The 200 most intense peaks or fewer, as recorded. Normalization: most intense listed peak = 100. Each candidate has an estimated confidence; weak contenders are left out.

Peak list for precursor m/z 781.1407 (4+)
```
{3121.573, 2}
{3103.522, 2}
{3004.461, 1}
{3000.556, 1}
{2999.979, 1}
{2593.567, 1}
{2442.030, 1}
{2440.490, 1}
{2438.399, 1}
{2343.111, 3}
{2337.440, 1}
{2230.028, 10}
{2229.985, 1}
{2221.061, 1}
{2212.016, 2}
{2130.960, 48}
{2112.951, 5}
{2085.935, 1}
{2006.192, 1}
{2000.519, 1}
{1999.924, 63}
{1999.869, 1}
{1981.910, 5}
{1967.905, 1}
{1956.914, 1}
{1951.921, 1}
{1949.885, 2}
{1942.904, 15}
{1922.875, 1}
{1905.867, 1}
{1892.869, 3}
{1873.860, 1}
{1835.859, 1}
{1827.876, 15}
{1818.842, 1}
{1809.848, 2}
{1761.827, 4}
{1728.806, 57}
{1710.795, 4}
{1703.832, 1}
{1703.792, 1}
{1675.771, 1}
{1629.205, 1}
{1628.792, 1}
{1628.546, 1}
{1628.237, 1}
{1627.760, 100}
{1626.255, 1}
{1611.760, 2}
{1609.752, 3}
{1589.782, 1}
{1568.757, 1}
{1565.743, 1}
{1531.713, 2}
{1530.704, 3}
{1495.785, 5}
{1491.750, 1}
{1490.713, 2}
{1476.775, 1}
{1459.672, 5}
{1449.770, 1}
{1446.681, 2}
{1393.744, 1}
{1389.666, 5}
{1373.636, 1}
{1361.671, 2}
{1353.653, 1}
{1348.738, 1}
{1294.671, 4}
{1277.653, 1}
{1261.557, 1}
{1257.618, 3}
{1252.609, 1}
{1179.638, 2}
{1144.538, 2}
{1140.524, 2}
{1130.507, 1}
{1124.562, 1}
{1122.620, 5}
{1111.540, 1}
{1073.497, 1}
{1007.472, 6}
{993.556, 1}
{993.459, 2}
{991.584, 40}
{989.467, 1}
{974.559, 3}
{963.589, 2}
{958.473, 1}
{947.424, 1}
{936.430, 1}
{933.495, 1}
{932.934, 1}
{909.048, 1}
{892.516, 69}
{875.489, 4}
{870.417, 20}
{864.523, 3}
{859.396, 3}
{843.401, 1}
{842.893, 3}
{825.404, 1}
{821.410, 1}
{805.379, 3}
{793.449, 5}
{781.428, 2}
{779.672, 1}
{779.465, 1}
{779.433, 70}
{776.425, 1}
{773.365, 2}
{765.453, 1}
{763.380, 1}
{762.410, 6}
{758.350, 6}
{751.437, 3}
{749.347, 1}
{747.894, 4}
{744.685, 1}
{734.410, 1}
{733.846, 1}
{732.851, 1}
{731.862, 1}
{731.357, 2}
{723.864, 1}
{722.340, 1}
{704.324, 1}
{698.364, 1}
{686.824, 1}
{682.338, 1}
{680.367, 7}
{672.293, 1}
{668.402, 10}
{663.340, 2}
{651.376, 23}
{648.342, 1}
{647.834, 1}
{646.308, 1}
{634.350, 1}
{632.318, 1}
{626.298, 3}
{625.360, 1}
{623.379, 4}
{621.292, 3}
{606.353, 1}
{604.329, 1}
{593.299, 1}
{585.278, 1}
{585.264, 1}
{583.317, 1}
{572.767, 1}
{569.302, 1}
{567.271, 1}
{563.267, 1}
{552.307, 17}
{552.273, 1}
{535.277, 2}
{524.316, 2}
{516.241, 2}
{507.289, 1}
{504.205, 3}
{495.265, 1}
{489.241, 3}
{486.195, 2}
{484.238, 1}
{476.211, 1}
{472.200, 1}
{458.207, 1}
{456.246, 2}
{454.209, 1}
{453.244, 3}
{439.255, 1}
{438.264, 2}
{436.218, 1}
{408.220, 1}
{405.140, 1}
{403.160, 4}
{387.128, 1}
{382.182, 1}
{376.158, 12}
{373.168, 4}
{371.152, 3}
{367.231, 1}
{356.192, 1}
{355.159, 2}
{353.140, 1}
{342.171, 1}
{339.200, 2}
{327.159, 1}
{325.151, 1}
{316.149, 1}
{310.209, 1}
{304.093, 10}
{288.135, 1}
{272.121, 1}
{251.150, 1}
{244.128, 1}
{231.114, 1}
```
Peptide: VPLGANVQIVMGDVTPASDLHHPFHLHGY
Certainty: very strong, 99%
Precursor mass error: -8.5 ppm | Matched intensity: 81% | Cleavages seen: 24 of 28 | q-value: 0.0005 | Specificity: one end was not made by the enzyme
Fragment ions: internal-VM 231.11, internal-LH 251.15, internal-GDV 272.12, internal-VMG 288.14, internal-MGD 304.09, b3 310.21, internal-DVT 316.15, internal-PLGA 339.20, internal-NVQ 342.17, internal-LGAN 356.19, b4 367.23, internal-PASD 371.15, internal-GDVT 373.17, y3 376.16, y9+++ 382.18, internal-VMGD 403.16, b5 438.26, internal-PLGAN 453.24, internal-PASDL 484.24, y4 489.24, internal-PFHL 495.27, a6 524.32, b6-NH3 535.28, b6 552.31, y9++ 572.77, internal-PASDLH 621.29, a7 623.38, y5 626.30, b7-NH3 634.35, b7 651.38, y11++ 686.82, a8 751.44, b8-NH3 762.41, y6 773.37, b8 779.43, y14-H2O++ 805.38, a9 864.52, y7 870.42, b9-NH3 875.49, b9 892.52, a10 963.59, b10-NH3 974.56, b10 991.58, y8 1007.47, b11 1122.62, y9 1144.54, b12 1179.64, y10 1257.62, b13-NH3 1277.65, b13 1294.67, b14 1393.74, y12 1459.67, b15-H2O 1476.78, y13 1530.70, y13 M+1 1531.71, y14-H2O 1609.75, y14 1627.76, y15-H2O 1710.80, y15 1728.81, y16 1827.88, y17 1942.90, y18-H2O 1981.91, y18 1999.92, y19-H2O 2112.95, y19 2130.96, y20-H2O 2212.02, y20 2230.03, y21 2343.11, y28-H2O 3004.46

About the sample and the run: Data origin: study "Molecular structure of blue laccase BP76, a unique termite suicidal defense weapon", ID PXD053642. Derived from Neocapritermes taracua. The study determines the structure of the native blue laccase BP76 that termite workers store externally for suicidal colony defence. A single LC-MS/MS run of digested purified protein was used to characterise the modification product of a K189–C292 crosslink and to confirm suspected sequence mutations. Protein digestion was performed with trypsin. Spectra from timsTOF SCP.